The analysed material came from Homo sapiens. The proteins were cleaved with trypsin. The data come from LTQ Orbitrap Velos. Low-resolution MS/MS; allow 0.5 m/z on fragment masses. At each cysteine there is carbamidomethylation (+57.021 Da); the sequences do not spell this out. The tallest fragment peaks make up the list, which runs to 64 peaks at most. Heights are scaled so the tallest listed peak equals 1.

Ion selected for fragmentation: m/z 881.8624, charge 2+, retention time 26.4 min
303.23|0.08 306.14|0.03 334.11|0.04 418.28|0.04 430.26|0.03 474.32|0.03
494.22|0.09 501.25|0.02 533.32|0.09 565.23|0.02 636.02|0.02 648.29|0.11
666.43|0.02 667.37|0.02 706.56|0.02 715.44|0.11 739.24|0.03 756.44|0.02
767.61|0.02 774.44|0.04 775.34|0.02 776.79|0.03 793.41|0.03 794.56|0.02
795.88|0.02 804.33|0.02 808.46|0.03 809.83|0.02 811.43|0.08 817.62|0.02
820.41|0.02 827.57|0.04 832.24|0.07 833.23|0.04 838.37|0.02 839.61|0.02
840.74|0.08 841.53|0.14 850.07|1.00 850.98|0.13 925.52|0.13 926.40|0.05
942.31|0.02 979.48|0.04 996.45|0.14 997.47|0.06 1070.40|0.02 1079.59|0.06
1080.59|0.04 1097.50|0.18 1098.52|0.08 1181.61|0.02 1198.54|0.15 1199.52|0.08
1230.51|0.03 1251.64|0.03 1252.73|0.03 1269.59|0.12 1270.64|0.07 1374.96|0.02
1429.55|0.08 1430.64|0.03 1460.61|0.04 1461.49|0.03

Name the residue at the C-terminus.
Lysine, i.e. K.

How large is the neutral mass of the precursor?
Multiplying (m/z − 1.00728) by 2 gives a neutral mass of 1761.710 Da.

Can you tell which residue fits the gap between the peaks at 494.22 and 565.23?
For a gap of 71.01, the match is alanine (A), with residue mass 71.04.

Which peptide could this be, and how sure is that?
M[Oxidation]WCATTANYDDDRK
P(correct): 0.99

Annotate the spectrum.
y2 at 303.23 | a2 at 306.14 | b2 at 334.11 | y3 at 418.28 | b3 at 494.22 | y4 at 533.32 | b4 at 565.23 | y5 or b5-H2O at 648.29 | y12^2+ at 715.44 | a6 at 739.24 | y6-H2O at 793.41 | y13^2+ at 808.46 | y6 at 811.43 | b7-H2O at 820.41 | b7 at 838.37 | y7 at 925.52 | y7 M+1 at 926.40 | y8-NH3 at 979.48 | y8 at 996.45 | y8 M+1 at 997.47 | y9-H2O at 1079.59 | y9-H2O M+1 at 1080.59 | y9 at 1097.50 | y9 M+1 at 1098.52 | y10-NH3 at 1181.61 | y10 at 1198.54 | y10 M+1 at 1199.52 | b10 at 1230.51 | y11-H2O at 1251.64 | y11-H2O M+1 at 1252.73 | y11 at 1269.59 | y11 M+1 at 1270.64 | y12 at 1429.55 | y12 M+1 at 1430.64 | b12 at 1460.61 | b12 M+1 at 1461.49

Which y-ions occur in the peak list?
y2, y3, y4, y6, y7, y8, y9, y10, y11, y12 and y13.